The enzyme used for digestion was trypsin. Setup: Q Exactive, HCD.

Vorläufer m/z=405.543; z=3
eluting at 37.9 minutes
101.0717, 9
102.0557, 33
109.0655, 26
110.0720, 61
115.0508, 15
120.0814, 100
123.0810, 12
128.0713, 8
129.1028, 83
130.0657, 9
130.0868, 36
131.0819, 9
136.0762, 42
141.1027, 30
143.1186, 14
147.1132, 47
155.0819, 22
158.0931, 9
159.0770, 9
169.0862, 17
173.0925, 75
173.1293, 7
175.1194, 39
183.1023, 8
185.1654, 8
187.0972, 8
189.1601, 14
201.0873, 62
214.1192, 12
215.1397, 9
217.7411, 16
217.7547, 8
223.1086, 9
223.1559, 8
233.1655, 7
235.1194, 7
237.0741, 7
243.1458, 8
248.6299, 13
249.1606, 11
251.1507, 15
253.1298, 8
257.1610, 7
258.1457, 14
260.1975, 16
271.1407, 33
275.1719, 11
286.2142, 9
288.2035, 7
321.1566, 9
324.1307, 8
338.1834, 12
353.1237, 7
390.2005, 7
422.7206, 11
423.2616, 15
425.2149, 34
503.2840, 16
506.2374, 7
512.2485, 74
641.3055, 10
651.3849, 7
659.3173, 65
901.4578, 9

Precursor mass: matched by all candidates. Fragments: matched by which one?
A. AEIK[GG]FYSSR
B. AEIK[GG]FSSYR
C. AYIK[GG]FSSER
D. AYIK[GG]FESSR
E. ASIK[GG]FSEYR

B
Matched b and y fragment ions: 5 for A, 7 for B, 1 for C, 1 for D and 3 for E.

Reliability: almost certain, 99%
Interpreted peaks: 102.0557 [imm(E)], 120.0814 [imm(F)], 136.0762 [imm(Y)], 158.0931 [y1-NH3+], 173.0925 [a2+], 175.1194 [y1+], 201.0873 [b2+], 321.1566 [y2-NH3+], 338.1834 [y2+], 425.2149 [y3+], 512.2485 [y4+], 641.3055 [y5-H2O+], 659.3173 [y5+], 901.4578 [y6+]